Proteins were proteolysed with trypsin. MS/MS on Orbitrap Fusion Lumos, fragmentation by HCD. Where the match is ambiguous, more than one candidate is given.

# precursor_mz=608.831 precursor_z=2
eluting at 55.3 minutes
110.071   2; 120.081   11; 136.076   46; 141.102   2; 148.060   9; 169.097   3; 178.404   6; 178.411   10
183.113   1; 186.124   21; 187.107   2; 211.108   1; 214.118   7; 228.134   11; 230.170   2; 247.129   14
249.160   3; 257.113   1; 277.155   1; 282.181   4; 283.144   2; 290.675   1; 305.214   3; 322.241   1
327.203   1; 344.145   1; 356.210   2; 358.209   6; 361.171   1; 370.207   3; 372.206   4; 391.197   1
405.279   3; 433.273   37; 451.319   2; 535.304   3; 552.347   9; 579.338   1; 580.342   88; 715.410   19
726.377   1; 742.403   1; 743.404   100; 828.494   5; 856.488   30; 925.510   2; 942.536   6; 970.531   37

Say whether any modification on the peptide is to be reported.
Yes, the following: a TMTpro tag on the N-terminus.

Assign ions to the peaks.
y1+ = 148.060; y2+ = 247.129; y3+ = 361.171; b1+ = 433.273; b2+ = 580.342; b3+ = 743.404; b4+ = 856.488; b5+ = 970.531; y3-NH3+ = 344.145; b3-NH3+ = 726.377; a1+ = 405.279; a2+ = 552.347; a3+ = 715.410; a4+ = 828.494; a5+ = 942.536; NV-CO internal = 186.124; NV internal = 214.118; IN internal = 228.134; YI-CO internal = 249.160; YI internal = 277.155; INV internal = 327.203; YIN internal = 391.197; Imm-F = 120.081; Imm-Y = 136.076; tag ion = 305.214

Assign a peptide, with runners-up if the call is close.
[+304.2071]-QFYINVE
P(correct): 99%

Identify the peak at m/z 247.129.
At m/z 247.129: y2+, corresponding to the last 2 residues (VE), charge 1+.

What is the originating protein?
Eukaryotic initiation factor 4A-I (EIF4A1, P60842), residues 248 to 254 (shared; other genes: 1).

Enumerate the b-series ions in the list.
b1, b2, b3, b4 and b5.